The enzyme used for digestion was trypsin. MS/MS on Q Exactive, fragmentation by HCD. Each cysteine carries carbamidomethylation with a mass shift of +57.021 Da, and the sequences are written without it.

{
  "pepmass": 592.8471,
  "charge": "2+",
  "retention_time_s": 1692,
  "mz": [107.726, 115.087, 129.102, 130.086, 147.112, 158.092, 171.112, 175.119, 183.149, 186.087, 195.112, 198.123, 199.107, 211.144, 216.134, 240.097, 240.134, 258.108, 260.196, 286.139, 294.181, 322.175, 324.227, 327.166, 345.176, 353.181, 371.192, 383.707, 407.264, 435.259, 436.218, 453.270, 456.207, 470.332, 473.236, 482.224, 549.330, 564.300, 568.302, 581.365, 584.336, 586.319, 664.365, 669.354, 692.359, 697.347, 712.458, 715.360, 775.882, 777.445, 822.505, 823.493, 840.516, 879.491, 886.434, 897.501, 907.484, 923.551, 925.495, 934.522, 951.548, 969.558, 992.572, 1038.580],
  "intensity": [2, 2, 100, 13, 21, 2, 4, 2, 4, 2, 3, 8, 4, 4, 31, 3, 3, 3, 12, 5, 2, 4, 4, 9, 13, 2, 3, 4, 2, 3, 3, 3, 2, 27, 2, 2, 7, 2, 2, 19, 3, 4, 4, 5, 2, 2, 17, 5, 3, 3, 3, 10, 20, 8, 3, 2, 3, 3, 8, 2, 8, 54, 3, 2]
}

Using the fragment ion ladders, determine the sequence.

Given a precursor m/z of 592.8471 and a charge of 2+, the neutral mass equals 1183.680 Da.

y series (read from the C-terminus; start 19.018, water plus a proton):
y1 147.112: +128.094 = K
y2 260.196: +113.084 = L/I
y4 470.332: +210.136 = possibly L/I + P (order not shown)
y6 712.458: +242.126 = possibly E + L/I, or K + N (order not shown)
y7 840.516: +128.058 = Q
y8 969.558: +129.042 = E
MH+ - last y ion: 215.13 = possibly K + S (order not shown)

b ions, from the N-terminus, starting at a proton (1.007):
b2 216.134: +215.127 = possibly K + S (order not shown)
b3 345.176: +129.042 = E
b4 473.236: +128.060 = Q
b5 586.319: +113.083 = L/I
b6 715.360: +129.041 = maybe E
b8 925.495: +210.135 = possibly L/I + P (order not shown)
b9 1038.580: +113.085 = L/I
Last b ion to MH+ minus water: 128.10 = K

What the steps support is <215.127>EQL<129.041><210.135>LK; they leave the rest open. Leu and Ile weigh the same, so both are written L.

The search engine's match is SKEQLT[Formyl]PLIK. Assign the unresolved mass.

- SK: calculated 215.127, observed 215.127
- T[Formyl]: calculated 129.043, observed 129.041
- PL: calculated 210.137, observed 210.135
Its calculated mass is 1183.681 Da, and the precursor gives 1183.680.

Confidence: 0.90
Fragment ions: y1-H2O (129.102) | y8 (969.558) | b2 (216.134) | y4 (470.332) | y1 (147.112) | y7 (840.516) | y5-H2O (581.365) | y6 (712.458) | b3 (345.176) | y1-NH3 (130.086) | y2 (260.196) | y7-NH3 (823.493) | b3-H2O (327.166) | y8-H2O (951.548) | b8 (925.495) | b2-H2O (198.123) | y9++ (549.330) | b6 (715.360) | int PL (211.144) | int PL-CO (183.149) | b2-NH3 (199.107) | b5 (586.319) | int PLI (324.227) | y7-H2O (822.505) | int EQ (258.108) | int EQL (371.192) | int EQ-H2O (240.097) | b8-H2O (907.484) | int LT[Formyl]PL (453.270) | prec-NH3++ (584.336) | int EQL-H2O (353.181) | b9 (1038.580) | b4 (473.236) | b4-NH3 (456.207) | b6-H2O (697.347) | a8 (897.501) | b5-H2O (568.302)